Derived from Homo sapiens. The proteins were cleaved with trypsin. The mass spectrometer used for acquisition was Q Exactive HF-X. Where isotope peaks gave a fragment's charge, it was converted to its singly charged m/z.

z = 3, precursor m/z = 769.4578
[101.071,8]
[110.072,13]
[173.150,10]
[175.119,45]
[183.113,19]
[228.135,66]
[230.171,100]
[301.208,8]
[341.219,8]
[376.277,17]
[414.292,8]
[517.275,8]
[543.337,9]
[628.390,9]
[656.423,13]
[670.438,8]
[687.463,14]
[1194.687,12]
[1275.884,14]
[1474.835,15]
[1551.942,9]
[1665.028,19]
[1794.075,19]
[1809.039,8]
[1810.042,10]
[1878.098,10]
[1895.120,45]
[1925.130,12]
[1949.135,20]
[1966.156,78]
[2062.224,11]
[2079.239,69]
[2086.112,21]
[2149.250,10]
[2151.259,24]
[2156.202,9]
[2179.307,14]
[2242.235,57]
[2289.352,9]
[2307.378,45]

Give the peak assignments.
ion	m/z
y1	175.119
y8	1194.687
y9	1551.942
y10	1665.028
y11	1794.075
y12	1895.120
y13	1966.156
y14	2079.239
b3	228.135
b4	341.219
y12-NH3	1878.098
y13-NH3	1949.135
y14-NH3	2062.224
a2	101.071
intact tag	230.171

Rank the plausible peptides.
GAVIATELK[TMT6plex]NNSYK[TMT6plex]LAR, probability 0.99

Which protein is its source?
Eukaryotic translation initiation factor 3 subunit D (EIF3D, O15371), residues 418 to 434.

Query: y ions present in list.
y1, y8, y9, y10, y11, y12, y13 and y14.